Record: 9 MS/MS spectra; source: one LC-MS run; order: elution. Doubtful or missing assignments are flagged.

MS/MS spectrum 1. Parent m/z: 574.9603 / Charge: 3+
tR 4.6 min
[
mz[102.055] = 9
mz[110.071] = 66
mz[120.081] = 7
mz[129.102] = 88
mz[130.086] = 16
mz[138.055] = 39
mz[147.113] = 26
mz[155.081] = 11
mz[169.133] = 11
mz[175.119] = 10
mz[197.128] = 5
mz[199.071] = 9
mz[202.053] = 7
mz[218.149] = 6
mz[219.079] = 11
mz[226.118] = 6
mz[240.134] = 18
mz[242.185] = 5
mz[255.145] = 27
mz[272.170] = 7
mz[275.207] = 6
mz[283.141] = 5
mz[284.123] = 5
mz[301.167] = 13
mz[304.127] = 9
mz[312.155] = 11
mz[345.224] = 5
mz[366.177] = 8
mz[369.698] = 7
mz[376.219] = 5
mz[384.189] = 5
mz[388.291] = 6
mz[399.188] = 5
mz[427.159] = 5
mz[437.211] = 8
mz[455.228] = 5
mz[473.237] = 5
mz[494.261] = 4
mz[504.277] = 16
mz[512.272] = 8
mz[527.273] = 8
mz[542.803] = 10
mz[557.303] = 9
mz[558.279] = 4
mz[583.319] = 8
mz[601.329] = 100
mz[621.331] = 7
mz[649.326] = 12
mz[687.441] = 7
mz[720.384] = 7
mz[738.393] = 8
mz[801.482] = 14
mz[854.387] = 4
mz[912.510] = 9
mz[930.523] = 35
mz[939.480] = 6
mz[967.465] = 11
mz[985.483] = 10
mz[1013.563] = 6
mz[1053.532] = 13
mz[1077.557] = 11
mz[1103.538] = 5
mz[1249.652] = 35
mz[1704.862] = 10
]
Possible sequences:
1. ESEKPVDSLHPGAGTAK [0.99]
Monoisotopic mass: 1721.8584 Da
Mass error: +0.4 ppm
Bond coverage: 8 of 16
Order not shown by the fragments: E1-K4, P5-V6, D7-L9, G12-A13, G14-T15
Ion assignments: 102.055 a1; 110.071 imm(H); 129.102 y1-H2O; 130.086 y1-NH3; 147.113 y1; 155.081 PG internal; 169.133 PV-CO internal; 197.128 PV internal; 199.071 b2-H2O; 218.149 y2; 226.118 PGA internal; 283.141 PGAG internal; 301.167 y7^2; 312.155 PVD internal; 369.698 y8^2; 376.219 y4; 384.189 PGAGT internal; 399.188 PVDS internal; 455.228 PGAGTA internal; 504.277 y6; 512.272 PVDSL internal; 527.273 y11^2; 583.319 y7-H2O; 601.329 y7; 649.326 PVDSLH internal; 720.384 y8-H2O; 738.393 y8; 854.387 b8-H2O; 967.465 b9-H2O; 985.483 b9; 1053.532 y11; 1249.652 y13

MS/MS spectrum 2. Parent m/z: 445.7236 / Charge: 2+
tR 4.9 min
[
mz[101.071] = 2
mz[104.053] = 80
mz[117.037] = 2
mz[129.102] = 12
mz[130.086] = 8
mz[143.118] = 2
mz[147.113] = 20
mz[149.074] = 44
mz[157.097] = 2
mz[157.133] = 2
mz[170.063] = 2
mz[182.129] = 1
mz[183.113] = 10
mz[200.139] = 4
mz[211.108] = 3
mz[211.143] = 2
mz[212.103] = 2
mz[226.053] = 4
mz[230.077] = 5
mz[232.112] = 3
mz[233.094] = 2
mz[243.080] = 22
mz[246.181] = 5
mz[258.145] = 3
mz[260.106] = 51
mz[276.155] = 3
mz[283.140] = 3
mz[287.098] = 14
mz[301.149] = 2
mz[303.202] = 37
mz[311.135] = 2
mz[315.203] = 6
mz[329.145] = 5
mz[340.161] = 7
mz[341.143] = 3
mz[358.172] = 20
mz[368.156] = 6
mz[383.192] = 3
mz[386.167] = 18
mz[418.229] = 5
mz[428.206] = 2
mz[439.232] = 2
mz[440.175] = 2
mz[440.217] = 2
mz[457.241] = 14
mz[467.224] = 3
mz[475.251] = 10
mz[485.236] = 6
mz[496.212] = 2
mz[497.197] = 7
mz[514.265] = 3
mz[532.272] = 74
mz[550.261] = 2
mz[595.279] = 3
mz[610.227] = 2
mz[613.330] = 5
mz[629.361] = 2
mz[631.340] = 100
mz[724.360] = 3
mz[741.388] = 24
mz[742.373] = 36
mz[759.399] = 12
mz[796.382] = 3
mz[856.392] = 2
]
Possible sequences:
1. MQVGGDGVK [0.99]
Monoisotopic mass: 889.4328 Da
Mass error: -0.1 ppm
Bond coverage: 8 of 8
Order not shown by the fragments: none
Ion assignments: 101.071 imm(Q); 104.053 imm(M); 129.102 y1-H2O; 130.086 y1-NH3; 147.113 y1; 157.097 VG internal; 230.077 GGD internal; 232.112 a2; 243.080 b2-NH3; 246.181 y2; 260.106 b2; 287.098 GGDG internal; 303.202 y3; 329.145 VGGD internal; 418.229 y4; 457.241 y5-H2O; 475.251 y5; 514.265 y6-H2O; 532.272 y6; 613.330 y7-H2O; 631.340 y7; 741.388 y8-H2O; 742.373 y8-NH3; 759.399 y8

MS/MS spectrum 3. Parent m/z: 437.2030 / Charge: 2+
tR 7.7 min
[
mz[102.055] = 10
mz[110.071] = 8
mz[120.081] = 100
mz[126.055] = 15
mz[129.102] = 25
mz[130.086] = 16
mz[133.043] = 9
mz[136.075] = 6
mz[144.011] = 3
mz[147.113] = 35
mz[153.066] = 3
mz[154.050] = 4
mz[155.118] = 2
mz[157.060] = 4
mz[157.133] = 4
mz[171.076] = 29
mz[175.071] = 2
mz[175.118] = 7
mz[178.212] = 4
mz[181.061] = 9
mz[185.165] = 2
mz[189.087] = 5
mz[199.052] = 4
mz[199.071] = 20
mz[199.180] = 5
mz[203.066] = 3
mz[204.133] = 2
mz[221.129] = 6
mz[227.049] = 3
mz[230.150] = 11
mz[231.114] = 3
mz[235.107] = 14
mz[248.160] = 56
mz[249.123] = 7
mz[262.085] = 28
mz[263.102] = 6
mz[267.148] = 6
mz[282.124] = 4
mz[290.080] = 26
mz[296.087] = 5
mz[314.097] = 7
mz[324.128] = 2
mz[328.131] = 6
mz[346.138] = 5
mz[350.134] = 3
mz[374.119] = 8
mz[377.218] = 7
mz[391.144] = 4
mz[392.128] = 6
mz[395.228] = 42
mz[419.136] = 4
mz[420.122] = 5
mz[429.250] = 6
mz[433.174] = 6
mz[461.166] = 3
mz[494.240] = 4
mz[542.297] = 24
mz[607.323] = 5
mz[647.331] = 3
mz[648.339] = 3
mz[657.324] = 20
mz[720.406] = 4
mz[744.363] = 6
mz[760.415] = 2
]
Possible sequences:
1. ESDFFTK [0.99]
Monoisotopic mass: 872.3916 Da
Mass error: -0.2 ppm
Bond coverage: 5 of 6
Order not shown by the fragments: E1-S2
Ion assignments: 102.055 a1; 120.081 imm(F); 129.102 y1-H2O; 130.086 y1-NH3; 147.113 y1; 175.071 SD-CO internal; 189.087 a2; 199.071 b2-H2O; 203.066 SD internal; 221.129 FT-CO internal; 230.150 y2-H2O; 231.114 FT-H2O internal; 235.107 DF-CO internal; 248.160 y2; 249.123 FT internal; 263.102 DF internal; 314.097 b3-H2O; 350.134 SDF internal; 377.218 y3-H2O; 395.228 y3; 461.166 b4-H2O; 542.297 y4; 657.324 y5

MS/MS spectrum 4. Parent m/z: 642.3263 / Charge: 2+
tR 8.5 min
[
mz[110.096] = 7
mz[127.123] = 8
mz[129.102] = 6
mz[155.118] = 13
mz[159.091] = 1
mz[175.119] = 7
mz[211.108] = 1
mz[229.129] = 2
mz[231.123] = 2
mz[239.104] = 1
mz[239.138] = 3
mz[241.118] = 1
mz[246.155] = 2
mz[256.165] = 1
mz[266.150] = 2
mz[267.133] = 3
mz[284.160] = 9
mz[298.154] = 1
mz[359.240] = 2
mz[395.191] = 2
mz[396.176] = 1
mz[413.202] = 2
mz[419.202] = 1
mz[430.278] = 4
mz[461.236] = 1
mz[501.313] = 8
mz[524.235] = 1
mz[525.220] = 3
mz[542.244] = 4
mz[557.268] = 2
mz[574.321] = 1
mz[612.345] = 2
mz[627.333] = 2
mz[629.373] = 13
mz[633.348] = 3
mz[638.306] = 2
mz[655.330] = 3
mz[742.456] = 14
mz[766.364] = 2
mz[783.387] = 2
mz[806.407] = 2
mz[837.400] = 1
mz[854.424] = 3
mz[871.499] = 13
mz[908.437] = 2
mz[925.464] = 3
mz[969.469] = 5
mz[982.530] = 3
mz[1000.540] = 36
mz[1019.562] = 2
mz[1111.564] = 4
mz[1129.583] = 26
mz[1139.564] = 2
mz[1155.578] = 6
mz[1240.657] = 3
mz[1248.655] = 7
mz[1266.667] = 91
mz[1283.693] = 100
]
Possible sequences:
1. KWYTMLANEK [0.90]
Monoisotopic mass: 1282.6380 Da
Mass error: +0.0 ppm
Bond coverage: 4 of 9
Order not shown by the fragments: K1-W2, T4-M5, A7-K10
Ion assignments: 129.102 y1-H2O; 159.091 imm(W); 298.154 b2-NH3; 395.191 y7-NH3^2; 461.236 y4; 574.321 y5; 806.407 y7; 969.469 y8

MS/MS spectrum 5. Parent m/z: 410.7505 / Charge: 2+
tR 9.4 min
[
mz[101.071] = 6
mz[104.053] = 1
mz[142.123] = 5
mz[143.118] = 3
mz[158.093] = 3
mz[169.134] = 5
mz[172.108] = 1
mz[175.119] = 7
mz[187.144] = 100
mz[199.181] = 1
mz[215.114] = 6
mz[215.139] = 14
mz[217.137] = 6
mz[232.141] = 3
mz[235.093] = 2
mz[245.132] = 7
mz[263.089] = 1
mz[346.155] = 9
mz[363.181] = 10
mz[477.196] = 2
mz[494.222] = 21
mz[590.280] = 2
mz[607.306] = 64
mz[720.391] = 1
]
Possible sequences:
1. LTFAQLK [0.60]
Ion assignments: 101.071 imm(Q); 187.144 a2; 215.139 b2

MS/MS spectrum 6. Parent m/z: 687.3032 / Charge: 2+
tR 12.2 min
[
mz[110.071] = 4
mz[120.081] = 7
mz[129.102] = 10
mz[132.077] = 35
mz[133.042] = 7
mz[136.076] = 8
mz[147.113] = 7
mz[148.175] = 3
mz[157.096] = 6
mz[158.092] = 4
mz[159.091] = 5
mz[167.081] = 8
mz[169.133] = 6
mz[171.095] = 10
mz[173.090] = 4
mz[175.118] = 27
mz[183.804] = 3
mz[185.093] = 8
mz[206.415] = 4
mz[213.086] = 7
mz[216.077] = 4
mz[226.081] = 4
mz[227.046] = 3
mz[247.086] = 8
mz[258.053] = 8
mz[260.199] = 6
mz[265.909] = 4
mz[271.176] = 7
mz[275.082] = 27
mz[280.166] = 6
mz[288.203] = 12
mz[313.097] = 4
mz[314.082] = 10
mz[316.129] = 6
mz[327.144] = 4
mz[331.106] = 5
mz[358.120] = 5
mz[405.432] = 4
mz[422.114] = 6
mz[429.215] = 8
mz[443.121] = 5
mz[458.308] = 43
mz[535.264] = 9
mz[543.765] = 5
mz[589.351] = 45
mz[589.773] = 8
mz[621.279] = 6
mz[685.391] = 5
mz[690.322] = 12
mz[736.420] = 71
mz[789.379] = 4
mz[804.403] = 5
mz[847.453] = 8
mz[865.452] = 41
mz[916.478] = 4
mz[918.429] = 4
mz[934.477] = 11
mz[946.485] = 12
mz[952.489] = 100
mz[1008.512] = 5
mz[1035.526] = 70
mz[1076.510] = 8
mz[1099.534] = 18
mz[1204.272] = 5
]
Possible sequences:
1. NC[Carbamidomethyl]M[Oxidation]SEFMGLIR [0.99]
Monoisotopic mass: 1372.5938 Da
Mass error: -1.4 ppm
Bond coverage: 8 of 10
Order not shown by the fragments: N1-C2, G8-L9
Ion assignments: 120.081 imm(F); 133.042 imm(C(cam)); 158.092 y1-NH3; 175.118 y1; 247.086 a2; 258.053 b2-NH3; 271.176 y2-NH3; 275.082 b2; 288.203 y2; 358.120 b3-CH4SO; 422.114 b3; 458.308 y4; 589.351 y5; 621.279 y10-H2O^2; 736.420 y6; 847.453 y7-H2O; 865.452 y7; 934.477 y8-H2O; 952.489 y8; 1035.526 y9-CH4SO; 1099.534 y9

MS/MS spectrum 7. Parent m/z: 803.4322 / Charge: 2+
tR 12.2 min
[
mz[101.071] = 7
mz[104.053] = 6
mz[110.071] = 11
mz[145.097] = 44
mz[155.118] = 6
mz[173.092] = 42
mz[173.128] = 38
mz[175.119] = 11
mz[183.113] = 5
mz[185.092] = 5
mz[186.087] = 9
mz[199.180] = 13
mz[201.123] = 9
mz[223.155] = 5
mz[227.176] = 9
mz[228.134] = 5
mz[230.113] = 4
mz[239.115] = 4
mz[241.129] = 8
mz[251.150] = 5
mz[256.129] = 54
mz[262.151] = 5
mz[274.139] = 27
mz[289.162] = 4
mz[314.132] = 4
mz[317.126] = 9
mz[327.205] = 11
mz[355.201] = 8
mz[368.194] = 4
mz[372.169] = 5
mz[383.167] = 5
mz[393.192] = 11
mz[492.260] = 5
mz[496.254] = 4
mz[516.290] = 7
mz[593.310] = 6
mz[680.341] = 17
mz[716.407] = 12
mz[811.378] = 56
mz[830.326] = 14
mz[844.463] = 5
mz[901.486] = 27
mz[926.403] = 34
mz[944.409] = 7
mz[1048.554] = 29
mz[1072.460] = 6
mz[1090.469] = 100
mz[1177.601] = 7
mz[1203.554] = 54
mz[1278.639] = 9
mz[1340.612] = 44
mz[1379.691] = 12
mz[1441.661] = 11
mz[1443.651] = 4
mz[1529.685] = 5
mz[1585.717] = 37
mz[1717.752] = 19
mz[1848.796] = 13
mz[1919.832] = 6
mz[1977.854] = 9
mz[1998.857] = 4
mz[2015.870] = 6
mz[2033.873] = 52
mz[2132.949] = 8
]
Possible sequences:
1. LLTTEFGQSININR [0.90]
Monoisotopic mass: 1604.8522 Da
Mass error: -1.5 ppm
Bond coverage: 10 of 13
Order not shown by the fragments: S9-I10, N11-I12
Ion assignments: 101.071 imm(Q); 175.119 y1; 199.180 a2; 227.176 b2; 289.162 y2; 516.290 y4; 716.407 y6; 844.463 y7; 901.486 y8; 1048.554 y9; 1177.601 y10; 1278.639 y11; 1379.691 y12

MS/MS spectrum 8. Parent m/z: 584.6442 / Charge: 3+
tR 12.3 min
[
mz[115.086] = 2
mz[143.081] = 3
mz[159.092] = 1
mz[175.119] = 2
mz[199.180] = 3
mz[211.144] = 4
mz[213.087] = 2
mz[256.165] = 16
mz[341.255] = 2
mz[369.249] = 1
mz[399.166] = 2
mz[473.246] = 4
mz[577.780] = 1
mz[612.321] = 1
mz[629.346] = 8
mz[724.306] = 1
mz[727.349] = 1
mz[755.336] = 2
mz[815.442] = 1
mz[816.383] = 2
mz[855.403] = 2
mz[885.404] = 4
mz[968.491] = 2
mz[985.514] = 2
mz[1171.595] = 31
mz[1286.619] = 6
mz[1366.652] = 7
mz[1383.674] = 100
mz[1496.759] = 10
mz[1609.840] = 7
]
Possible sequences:
1. AALIPDWLQDRPSNR [0.99]
Monoisotopic mass: 1750.9115 Da
Mass error: -0.4 ppm
Bond coverage: 9 of 14
Order not shown by the fragments: L8-D10, P12-N14
Ion assignments: 115.086 a2; 143.081 b2; 159.092 imm(W); 175.119 y1; 211.144 IP internal; 213.087 PD internal; 256.165 b3; 341.255 a4; 369.249 b4; 399.166 PDW internal; 473.246 y4; 612.321 y5-NH3; 629.346 y5; 727.349 y6-NH3; 755.336 PDWLQD internal; 855.403 y7-NH3; 968.491 y8-NH3; 985.514 y8; 1171.595 y9; 1286.619 y10; 1366.652 y11-NH3; 1383.674 y11; 1496.759 y12; 1609.840 y13

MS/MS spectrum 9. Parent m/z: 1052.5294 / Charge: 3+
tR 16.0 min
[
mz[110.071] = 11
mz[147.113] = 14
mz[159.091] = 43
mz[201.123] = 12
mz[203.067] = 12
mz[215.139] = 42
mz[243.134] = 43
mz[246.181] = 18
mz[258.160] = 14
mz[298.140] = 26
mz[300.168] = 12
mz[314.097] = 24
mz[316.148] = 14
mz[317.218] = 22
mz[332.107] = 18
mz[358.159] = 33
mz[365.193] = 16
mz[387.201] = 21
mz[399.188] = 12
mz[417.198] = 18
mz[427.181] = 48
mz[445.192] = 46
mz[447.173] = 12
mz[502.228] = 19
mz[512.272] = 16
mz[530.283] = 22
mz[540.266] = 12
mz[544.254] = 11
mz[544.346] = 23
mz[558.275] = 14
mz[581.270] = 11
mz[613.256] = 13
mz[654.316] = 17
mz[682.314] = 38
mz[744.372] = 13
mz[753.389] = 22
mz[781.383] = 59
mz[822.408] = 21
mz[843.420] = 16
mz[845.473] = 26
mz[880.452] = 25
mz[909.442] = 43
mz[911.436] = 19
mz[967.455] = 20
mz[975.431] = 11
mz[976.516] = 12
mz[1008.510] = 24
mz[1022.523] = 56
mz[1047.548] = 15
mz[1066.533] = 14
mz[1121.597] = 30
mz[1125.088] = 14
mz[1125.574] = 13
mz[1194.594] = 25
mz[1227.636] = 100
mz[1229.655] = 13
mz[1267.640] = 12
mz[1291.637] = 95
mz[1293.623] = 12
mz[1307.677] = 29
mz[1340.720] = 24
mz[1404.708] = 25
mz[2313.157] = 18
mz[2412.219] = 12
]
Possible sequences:
1. LEDSLWVSLTDQHVQLPM[Oxidation]AMTAENLAVK [0.98]
Monoisotopic mass: 3154.5679 Da
Mass error: -0.5 ppm
Bond coverage: 16 of 27
Order not shown by the fragments: L1-E2, S8-Q15, T21-E23, N24-L25
Ion assignments: 110.071 imm(H); 147.113 y1; 159.091 imm(W); 215.139 a2; 243.134 b2; 246.181 y2; 298.140 DSL-H2O internal; 314.097 EDS-H2O internal; 316.148 DSL internal; 317.218 y3; 332.107 EDS internal; 358.159 b3; 365.193 QHV internal; 387.201 SLW internal; 417.198 a4; 427.181 b4-H2O; 445.192 b4; 447.173 PM[Oxidation]AM internal; 502.228 DSLW internal; 530.283 a5; 540.266 b5-H2O; 544.346 y5; 558.275 b5; 843.420 b7; 845.473 y8; 976.516 y9; 1047.548 y10; 1194.594 y11; 1227.636 y12-CH4SO; 1291.637 y12; 1340.720 y13-CH4SO; 1404.708 y13; 2313.157 y21; 2412.219 y22

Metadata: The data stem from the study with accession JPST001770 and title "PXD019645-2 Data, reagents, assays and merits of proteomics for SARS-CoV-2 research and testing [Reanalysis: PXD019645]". The peptides result from digestion with trypsin. MS used: Orbitrap Fusion Lumos.